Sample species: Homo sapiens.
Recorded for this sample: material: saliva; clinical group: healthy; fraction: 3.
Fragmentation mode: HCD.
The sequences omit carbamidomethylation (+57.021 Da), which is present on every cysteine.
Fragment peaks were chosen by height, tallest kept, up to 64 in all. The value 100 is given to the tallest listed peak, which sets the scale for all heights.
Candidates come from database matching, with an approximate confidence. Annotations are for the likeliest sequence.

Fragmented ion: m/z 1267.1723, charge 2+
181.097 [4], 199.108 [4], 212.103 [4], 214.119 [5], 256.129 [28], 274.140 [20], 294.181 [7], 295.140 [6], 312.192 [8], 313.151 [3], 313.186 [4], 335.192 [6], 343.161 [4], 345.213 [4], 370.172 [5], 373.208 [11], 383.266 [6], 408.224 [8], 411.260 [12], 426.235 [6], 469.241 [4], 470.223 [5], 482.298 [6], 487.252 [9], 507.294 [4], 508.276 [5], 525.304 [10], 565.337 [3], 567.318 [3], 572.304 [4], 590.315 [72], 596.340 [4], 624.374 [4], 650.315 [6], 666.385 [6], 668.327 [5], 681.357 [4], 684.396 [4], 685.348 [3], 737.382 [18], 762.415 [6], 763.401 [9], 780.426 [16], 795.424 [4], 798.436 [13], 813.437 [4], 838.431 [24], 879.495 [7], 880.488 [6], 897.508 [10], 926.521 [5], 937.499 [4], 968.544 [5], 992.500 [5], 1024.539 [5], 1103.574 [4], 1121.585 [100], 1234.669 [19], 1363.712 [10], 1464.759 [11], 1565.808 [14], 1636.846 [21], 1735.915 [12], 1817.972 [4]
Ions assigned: y3 +STK 335.192, y6 +PSA 590.315, y7 +F 737.382, y8 +T 838.431, y9 +V 937.499, y10 +S 1024.539, y11 +P 1121.585, y12 +I 1234.669, y13 +Q(deam) 1363.712, y14 +T 1464.759, y15 +T 1565.808, y16 +A 1636.846, y17 +V 1735.915, b3 +SSV 274.140, b4 +V 373.208, b5 +N 487.252, b7 +PT 685.348, b8 +L 798.436, b9 +V 897.508, b10 +A 968.544, y6-H2O 572.304, y11-H2O 1103.574, b3-H2O 256.129, b5-H2O 469.241, b5-NH3 470.223, b7-NH3 668.327, b8-H2O 780.426, b9-H2O 879.495, a4 345.213, int PT-H2O 181.097, int PT 199.108, int NP 212.103, int VN 214.119, int PTL-H2O 294.181, int NPT-H2O 295.140, int PTL 312.192, int NPT 313.151, int VVN 313.186, int PSAS 343.161, int PTLV 411.260, int NPTL 426.235, int PTLVA 482.298
Possible sequences:
1. SSVVNPTLVATTQ(deam)IPSVTFPSASTK | confident, 99%
Mods: deamidation on Q13 | Molecular formula: C112H185N27O39 | Error: -0.9 ppm | Explained intensity: 82% | Backbone bonds with an ion: 17 of 24 | Organism: Homo sapiens | Measured neutral mass: 2532.330 Da